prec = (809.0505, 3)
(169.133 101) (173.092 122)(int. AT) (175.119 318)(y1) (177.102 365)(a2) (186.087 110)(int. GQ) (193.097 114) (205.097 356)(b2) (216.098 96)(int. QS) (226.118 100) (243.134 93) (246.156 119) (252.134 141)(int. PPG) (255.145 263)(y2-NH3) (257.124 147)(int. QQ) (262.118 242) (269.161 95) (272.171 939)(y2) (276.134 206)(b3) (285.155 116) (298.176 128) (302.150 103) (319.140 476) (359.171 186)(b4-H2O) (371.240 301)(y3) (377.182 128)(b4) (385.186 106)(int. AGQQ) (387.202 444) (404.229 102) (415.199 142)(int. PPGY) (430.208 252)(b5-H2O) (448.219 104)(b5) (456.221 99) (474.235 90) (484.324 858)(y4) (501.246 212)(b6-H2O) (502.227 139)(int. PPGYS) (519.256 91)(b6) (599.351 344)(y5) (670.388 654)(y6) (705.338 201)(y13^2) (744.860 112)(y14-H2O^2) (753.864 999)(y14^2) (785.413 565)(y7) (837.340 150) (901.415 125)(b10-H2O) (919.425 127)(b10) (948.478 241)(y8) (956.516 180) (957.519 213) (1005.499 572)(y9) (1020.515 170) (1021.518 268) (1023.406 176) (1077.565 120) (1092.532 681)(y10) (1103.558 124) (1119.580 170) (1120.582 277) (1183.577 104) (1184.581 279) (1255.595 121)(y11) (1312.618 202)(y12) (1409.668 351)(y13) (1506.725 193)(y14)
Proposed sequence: GFATAAGQQSPPGYSGYDADLVPR (0.99)
Molecular formula: C107H157N29O36
Theoretical neutral mass: 2424.1346 Da
Precursor mass error: -2.0 ppm
Cleavages seen: 19 of 23
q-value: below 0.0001
From protein: Transport protein, extracellular solute-binding protein (VSAL_I0095, B6EP54)
Residues: 311-334
Precursor neutral mass: 2424.130 Da

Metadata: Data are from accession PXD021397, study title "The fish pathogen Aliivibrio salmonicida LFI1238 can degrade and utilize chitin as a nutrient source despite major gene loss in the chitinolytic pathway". The biological source of the sample is Aliivibrio salmonicida LFI1238. Conditions of this sample: strain: LFI1238; medium: minimal medium with 1% beta-chitin as sole carbon source; time: mid-exponential phase. The peptides result from digestion with trypsin. Spectra were recorded on Q Exactive using HCD fragmentation.